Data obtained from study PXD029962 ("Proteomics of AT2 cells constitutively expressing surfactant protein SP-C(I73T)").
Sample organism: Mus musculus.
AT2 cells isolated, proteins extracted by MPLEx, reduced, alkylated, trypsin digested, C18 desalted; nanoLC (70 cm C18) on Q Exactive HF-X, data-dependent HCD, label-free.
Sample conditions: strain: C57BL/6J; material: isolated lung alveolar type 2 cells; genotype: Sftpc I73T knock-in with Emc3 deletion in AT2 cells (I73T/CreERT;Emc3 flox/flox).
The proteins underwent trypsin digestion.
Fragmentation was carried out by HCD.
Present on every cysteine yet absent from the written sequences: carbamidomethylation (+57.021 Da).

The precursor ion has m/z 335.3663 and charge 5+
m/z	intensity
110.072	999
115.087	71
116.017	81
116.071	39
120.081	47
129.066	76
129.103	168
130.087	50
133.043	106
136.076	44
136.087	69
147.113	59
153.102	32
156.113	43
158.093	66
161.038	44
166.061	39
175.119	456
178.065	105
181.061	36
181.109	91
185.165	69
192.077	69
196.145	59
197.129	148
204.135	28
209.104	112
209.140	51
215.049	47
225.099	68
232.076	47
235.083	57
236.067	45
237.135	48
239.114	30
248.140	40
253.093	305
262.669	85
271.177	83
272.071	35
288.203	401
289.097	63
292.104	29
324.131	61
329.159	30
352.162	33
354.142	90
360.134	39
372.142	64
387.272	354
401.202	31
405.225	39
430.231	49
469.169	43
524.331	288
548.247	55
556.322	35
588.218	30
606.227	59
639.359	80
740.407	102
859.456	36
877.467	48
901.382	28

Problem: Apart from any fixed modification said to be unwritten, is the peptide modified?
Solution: No, none.

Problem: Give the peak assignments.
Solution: {"175.119": "y1+", "288.203": "y2+", "387.272": "y3+", "524.331": "y4+", "262.669": "y4++", "639.359": "y5+", "740.407": "y6+", "877.467": "y7+", "232.076": "b2+", "360.134": "b3+", "158.093": "y1-NH3+", "271.177": "y2-NH3+", "859.456": "y7-H2O+", "430.231": "y7-H2O++", "181.109": "int AH-CO", "209.104": "int AH", "209.140": "int HV-CO", "225.099": "int HD-CO", "237.135": "int HV", "239.114": "int HT", "253.093": "int HD", "289.097": "int CQ", "324.131": "int AHD", "352.162": "int DHV", "354.142": "int DHT", "469.169": "int DHTD", "110.072": "immonium H", "133.043": "immonium C(cam)"}

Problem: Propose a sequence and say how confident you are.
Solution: ACQIAHDHTDHVIR 0.99

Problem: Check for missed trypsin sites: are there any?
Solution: Zero missed sites.

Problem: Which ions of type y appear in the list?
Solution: y1, y2, y3, y4, y5, y6 and y7.

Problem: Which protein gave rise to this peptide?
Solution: Cytochrome P450 4B1 (Cyp4b1, Q64462), residues 249 to 262.

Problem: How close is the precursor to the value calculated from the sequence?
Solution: Calc. m/z 335.3653, error +3.1 ppm.